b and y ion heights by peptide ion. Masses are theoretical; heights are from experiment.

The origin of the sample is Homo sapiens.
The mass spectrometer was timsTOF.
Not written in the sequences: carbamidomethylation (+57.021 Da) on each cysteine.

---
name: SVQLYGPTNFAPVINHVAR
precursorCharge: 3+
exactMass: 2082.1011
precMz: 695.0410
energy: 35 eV
ions:
- [246.156, 33, "y_2"]
- [315.166, 86, "b_3"]
- [345.224, 36, "y_3"]
- [355.209, 42, "y_6 2+"]
- [428.250, 23, "b_4"]
- [453.269, 80, "y_8 2+"]
- [482.283, 31, "y_4"]
- [488.788, 75, "y_9 2+"]
- [562.322, 36, "y_10 2+"]
- [591.314, 18, "b_5"]
- [596.326, 19, "y_5"]
- [619.344, 63, "y_11 2+"]
- [648.335, 20, "b_6"]
- [669.867, 41, "y_12 2+"]
- [709.410, 24, "y_6"]
- [718.394, 100, "y_13 2+"]
- [745.388, 16, "b_7"]
- [746.905, 36, "y_14 2+"]
- [808.479, 9, "y_7"]
- [828.436, 77, "y_15 2+"]
- [884.978, 45, "y_16 2+"]
- [905.532, 61, "y_8"]
- [949.008, 48, "y_17 2+"]
- [960.479, 25, "b_9"]
- [976.569, 22, "y_9"]
- [1123.637, 25, "y_10"]
- [1237.680, 25, "y_11"]
- [1374.705, 29, "b_13"]

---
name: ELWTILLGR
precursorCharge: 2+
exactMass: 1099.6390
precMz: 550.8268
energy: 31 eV
ions:
- [232.140, 15, "y_2"]
- [345.224, 17, "y_3"]
- [429.213, 11, "b_3"]
- [458.309, 31, "y_4"]
- [530.261, 13, "b_4"]
- [571.393, 43, "y_5"]
- [643.345, 25, "b_5"]
- [672.440, 100, "y_6"]
- [858.520, 15, "y_7"]
- [971.604, 19, "y_8"]

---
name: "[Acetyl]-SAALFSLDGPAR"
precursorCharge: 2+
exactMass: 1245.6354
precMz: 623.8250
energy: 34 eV
ions:
- [201.087, 25, "b_2"]
- [246.156, 27, "y_2"]
- [272.124, 14, "b_3"]
- [343.209, 9, "y_3"]
- [385.208, 9, "b_4"]
- [400.230, 64, "y_4"]
- [515.257, 16, "y_5"]
- [532.277, 33, "b_5"]
- [619.309, 17, "b_6"]
- [628.341, 39, "y_6"]
- [715.373, 100, "y_7"]
- [862.442, 93, "y_8"]
- [975.526, 52, "y_9"]
- [1046.563, 17, "y_10"]
- [1117.600, 14, "y_11"]

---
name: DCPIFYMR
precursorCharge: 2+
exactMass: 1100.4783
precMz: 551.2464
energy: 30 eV
ions:
- [276.065, 11, "b_2"]
- [373.118, 4, "b_3"]
- [469.223, 22, "y_3"]
- [486.202, 14, "b_4"]
- [616.291, 31, "y_4"]
- [729.375, 43, "y_5"]
- [826.428, 100, "y_6"]

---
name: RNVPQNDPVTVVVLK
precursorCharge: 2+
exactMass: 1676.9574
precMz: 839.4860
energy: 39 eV
ions:
- [260.197, 100, "y_2"]
- [370.220, 93, "b_3"]
- [458.334, 36, "y_4"]
- [824.401, 74, "b_7"]
- [854.571, 88, "y_8"]
- [921.454, 71, "b_8"]
- [1020.522, 69, "b_9"]
- [1121.570, 100, "b_10"]
- [1319.707, 68, "b_12"]
- [1418.775, 43, "b_13"]

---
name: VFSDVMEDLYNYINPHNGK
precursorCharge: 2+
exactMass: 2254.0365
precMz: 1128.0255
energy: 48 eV
ions:
- [318.177, 46, "y_3"]
- [449.203, 62, "b_4"]
- [455.236, 69, "y_4"]
- [548.271, 50, "b_5"]
- [552.289, 62, "y_5"]
- [666.332, 72, "y_6"]
- [679.312, 87, "b_6"]
- [779.416, 40, "y_7"]
- [808.355, 59, "b_7"]
- [923.382, 93, "b_8"]
- [942.479, 79, "y_8"]
- [1036.466, 35, "b_9"]
- [1056.522, 100, "y_9"]
- [1219.585, 25, "y_10"]
- [1332.670, 46, "y_11"]
- [1447.696, 22, "y_12"]
- [1589.719, 38, "b_13"]

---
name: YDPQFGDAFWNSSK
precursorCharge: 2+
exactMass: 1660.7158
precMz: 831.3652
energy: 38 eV
ions:
- [279.098, 41, "b_2"]
- [321.177, 30, "y_3"]
- [435.220, 23, "y_4"]
- [504.209, 56, "b_4"]
- [621.299, 18, "y_5"]
- [651.277, 80, "b_5"]
- [708.299, 23, "b_6"]
- [768.367, 32, "y_6"]
- [823.326, 26, "b_7"]
- [839.405, 34, "y_7"]
- [894.363, 21, "b_8"]
- [954.432, 23, "y_8"]
- [1011.453, 100, "y_9"]
- [1041.431, 23, "b_9"]
- [1158.521, 74, "y_10"]
- [1227.510, 26, "b_10"]
- [1286.580, 35, "y_11"]
- [1383.633, 28, "y_12"]
- [1498.660, 17, "y_13"]

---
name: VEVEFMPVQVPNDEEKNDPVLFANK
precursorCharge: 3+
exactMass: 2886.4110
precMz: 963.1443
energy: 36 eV
ions:
- [229.118, 20, "b_2"]
- [261.156, 52, "y_2"]
- [328.187, 31, "b_3"]
- [457.229, 63, "b_4"]
- [479.261, 38, "y_4"]
- [592.345, 9, "y_5"]
- [604.298, 43, "b_5"]
- [702.362, 35, "y_12 2+"]
- [735.338, 33, "b_6"]
- [759.875, 29, "y_13 2+"]
- [788.466, 20, "y_7"]
- [816.897, 17, "y_14 2+"]
- [832.391, 13, "b_7"]
- [865.423, 64, "y_15 2+"]
- [903.493, 17, "y_8"]
- [914.957, 31, "y_16 2+"]
- [931.459, 24, "b_8"]
- [978.987, 10, "y_17 2+"]
- [992.970, 17, "b_17 2+"]
- [1017.536, 15, "y_9"]
- [1028.521, 19, "y_18 2+"]
- [1050.483, 21, "b_18 2+"]
- [1059.518, 9, "b_9"]
- [1077.047, 100, "y_19 2+"]
- [1142.568, 54, "y_20 2+"]
- [1148.544, 24, "b_20 2+"]
- [1158.586, 18, "b_10"]
- [1216.102, 41, "y_21 2+"]
- [1278.620, 30, "b_22 2+"]
- [1280.623, 14, "y_22 2+"]
- [1314.139, 20, "b_23 2+"]
- [1330.157, 24, "y_23 2+"]
- [1403.717, 13, "y_12"]

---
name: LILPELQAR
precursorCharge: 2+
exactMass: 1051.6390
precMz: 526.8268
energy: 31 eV
ions:
- [227.175, 5, "b_2"]
- [246.156, 3, "y_2"]
- [340.259, 2, "b_3"]
- [374.215, 2, "y_3"]
- [487.299, 13, "y_4"]
- [566.355, 2, "b_5"]
- [616.341, 12, "y_5"]
- [713.394, 100, "y_6"]
- [826.478, 26, "y_7"]
- [939.562, 3, "y_8"]

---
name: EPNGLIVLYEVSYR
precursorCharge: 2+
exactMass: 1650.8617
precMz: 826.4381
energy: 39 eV
ions:
- [338.182, 24, "y_2"]
- [341.146, 100, "b_3"]
- [398.167, 55, "b_4"]
- [425.214, 61, "y_3"]
- [511.251, 55, "b_5"]
- [524.283, 54, "y_4"]
- [624.335, 50, "b_6"]
- [653.325, 61, "y_5"]
- [723.404, 50, "b_7"]
- [816.389, 88, "y_6"]
- [836.488, 24, "b_8"]
- [929.473, 31, "y_7"]
- [1028.541, 41, "y_8"]
- [1141.625, 31, "y_9"]
- [1254.709, 24, "y_10"]
- [1425.774, 41, "y_12"]